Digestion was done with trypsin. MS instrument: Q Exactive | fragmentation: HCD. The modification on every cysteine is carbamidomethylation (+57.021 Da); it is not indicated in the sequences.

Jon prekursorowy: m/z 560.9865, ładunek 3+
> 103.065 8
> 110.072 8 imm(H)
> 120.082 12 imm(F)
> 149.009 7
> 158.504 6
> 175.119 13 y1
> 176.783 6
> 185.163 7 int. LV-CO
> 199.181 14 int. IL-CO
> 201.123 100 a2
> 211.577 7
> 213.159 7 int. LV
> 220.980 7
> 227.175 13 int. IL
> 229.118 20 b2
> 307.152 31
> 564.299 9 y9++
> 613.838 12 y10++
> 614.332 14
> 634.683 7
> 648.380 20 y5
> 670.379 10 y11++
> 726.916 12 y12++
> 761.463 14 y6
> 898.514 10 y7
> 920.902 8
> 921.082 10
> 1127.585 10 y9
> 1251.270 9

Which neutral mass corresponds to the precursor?
It comes to 1679.938 Da, via (m/z − 1.00728) × 3.

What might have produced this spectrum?
  DILLVNDHLLNFVR | very high, 99%